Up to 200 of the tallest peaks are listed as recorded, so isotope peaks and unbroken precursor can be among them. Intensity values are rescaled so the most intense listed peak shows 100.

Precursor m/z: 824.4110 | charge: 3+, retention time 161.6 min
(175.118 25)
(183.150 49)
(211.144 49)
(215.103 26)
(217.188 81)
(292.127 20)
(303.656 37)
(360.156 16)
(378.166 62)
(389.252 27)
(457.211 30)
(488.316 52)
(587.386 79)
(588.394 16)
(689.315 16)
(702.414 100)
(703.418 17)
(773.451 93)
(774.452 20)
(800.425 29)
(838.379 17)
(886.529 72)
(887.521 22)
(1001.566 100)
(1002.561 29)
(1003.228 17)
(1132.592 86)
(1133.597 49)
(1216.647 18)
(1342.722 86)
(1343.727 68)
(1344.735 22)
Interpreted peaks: 175.118 y1, 389.252 y3, 488.316 y4, 587.386 y5, 702.414 y6, 773.451 y7, 886.529 y8, 1001.566 y9, 1132.592 y10, 1342.722 y12, 215.103 b2, 378.166 b3, 838.379 b7, 360.156 b3-H2O, 689.315 b6-H2O, 183.150 internal PL-CO, 211.144 internal PL, 292.127 internal YQ, 457.211 internal PLMD, 588.394 y5 isotope, 703.418 y6 isotope, 774.452 y7 isotope, 1002.561 y9 isotope, 1133.597 y10 isotope, 1343.727 y12 isotope, 1344.735 y12 2nd isotope
Best candidate: VDYVTEMYQPLMDLADVVITR
Confidence: 0.99
Elemental formula: C110H175N25O35S2
Mass error: -0.5 ppm
Explained intensity: 86%
Bond coverage: 13 of 20
Organism: Streptococcus mutans

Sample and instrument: Taxonomy: Streptococcus mutans serotype C. Conditions of this sample: material: cytoplasmic membrane; medium: Terleckyj defined medium; genotype: wild type. Enzymatic digestion was performed using trypsin. Data were collected on Q Exactive HF.